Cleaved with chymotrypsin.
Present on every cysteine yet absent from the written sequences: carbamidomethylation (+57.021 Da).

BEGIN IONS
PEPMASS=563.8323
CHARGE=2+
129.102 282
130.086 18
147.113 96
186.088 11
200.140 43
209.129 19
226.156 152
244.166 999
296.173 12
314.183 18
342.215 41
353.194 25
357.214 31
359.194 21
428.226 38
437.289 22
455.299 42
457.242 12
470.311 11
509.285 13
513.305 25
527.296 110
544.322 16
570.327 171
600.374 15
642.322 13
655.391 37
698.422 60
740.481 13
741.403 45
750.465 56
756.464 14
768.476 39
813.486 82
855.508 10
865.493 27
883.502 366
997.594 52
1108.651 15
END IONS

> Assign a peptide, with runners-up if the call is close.
#1 GGAKGGVKIDPK [confident]

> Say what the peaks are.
{"147.11": "y1", "244.17": "y2", "359.19": "y3", "600.37": "y5", "756.46": "y7", "813.49": "y8", "186.09": "b3", "314.18": "b4", "428.23": "b6", "527.30": "b7", "655.39": "b8", "768.48": "b9", "883.50": "b10", "129.10": "y1-H2O", "130.09": "y1-NH3", "226.16": "y2-H2O", "296.17": "b4-H2O", "353.19": "b5-H2O", "509.29": "b7-H2O", "750.47": "b9-H2O", "865.49": "b10-H2O", "740.48": "a9", "855.51": "a10", "200.14": "int. AK", "342.22": "int. KGGV", "357.21": "int. KID"}

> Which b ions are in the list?
b3, b4, b6, b7, b8, b9 and b10.

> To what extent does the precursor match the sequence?
A theoretical m/z of 563.8326 puts the error at -0.5 ppm.